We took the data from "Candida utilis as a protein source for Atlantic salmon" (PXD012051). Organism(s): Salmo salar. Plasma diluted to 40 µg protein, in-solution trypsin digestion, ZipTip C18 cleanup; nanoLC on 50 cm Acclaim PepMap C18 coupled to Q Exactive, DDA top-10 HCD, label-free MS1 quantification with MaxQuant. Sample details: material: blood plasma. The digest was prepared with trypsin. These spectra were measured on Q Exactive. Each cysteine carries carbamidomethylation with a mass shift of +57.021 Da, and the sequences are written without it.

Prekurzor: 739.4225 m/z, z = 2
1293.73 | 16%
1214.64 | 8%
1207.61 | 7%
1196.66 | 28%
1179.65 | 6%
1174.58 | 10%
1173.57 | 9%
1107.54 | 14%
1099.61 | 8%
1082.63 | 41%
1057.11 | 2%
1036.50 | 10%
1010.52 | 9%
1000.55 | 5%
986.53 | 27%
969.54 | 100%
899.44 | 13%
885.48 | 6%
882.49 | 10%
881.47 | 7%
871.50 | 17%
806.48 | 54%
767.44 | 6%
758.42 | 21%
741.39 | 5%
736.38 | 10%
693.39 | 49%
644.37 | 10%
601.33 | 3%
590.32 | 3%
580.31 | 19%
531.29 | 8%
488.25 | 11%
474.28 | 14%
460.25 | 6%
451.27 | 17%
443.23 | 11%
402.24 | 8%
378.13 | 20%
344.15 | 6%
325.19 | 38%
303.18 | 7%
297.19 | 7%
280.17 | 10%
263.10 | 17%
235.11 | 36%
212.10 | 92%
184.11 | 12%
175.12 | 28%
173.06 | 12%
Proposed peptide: LAPNIYILEYLR, 0.99
Error: -2.4 ppm
Explained intensity: 58%
Cleavage: one end was not made by the enzyme
Order not shown by the fragments: L1-A2, Y10-L11
Explained peaks: 175.12 (y1); 184.11 (int PN-CO); 212.10 (int PN); 325.19 (int PNI); 451.27 (y3); 488.25 (int PNIY); 580.31 (y4); 590.32 (y9-NH3++); 601.33 (int PNIYI); 693.39 (y5); 806.48 (y6); 969.54 (y7); 1082.63 (y8); 1179.65 (y9-NH3); 1196.66 (y9); 1293.73 (y10)